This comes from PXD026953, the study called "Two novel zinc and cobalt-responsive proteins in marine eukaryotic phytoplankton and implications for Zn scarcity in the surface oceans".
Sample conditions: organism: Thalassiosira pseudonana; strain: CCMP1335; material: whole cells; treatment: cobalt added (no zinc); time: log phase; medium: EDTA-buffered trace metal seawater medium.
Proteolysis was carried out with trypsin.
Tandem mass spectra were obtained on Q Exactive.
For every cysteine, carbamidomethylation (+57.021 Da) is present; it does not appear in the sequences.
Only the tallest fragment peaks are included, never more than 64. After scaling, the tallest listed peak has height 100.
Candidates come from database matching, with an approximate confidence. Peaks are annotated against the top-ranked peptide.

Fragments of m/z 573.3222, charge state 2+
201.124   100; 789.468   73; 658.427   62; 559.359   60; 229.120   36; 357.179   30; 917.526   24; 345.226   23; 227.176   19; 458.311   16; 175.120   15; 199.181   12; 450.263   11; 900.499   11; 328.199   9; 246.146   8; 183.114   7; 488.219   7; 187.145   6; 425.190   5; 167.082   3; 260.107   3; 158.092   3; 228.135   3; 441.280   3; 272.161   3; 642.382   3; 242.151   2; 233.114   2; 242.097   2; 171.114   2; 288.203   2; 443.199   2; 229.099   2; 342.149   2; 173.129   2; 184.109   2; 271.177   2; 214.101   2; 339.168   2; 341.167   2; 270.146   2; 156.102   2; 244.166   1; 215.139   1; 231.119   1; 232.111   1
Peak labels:
ion	m/z
a2	201.12
y7	789.47
y6	658.43
y5	559.36
b2	229.12
b3	357.18
y8	917.53
y3	345.23
y4	458.31
y1	175.12
y8-18^2+	450.26
y8-17	900.50
y3-17	328.20
b4	488.22
internal TI-28	187.15
internal QM	260.11
y1-17	158.09
y4-17	441.28
internal TIG	272.16
internal LQ	242.15
internal IG	171.11
y2	288.20
y2-17	271.18
b3-18	339.17
internal TI	215.14
internal MV	231.12
internal QM-28	232.11
Putative IDs:
1. DLQMVTIGIR	confident
PTMs: none; Formula: C49H88N14O15S; Intensity explained: 86%; Protein: Prohibitin (THAPSDRAFT_17349, B8BS69); Residues: 75-84; Measured neutral mass: 1144.630 Da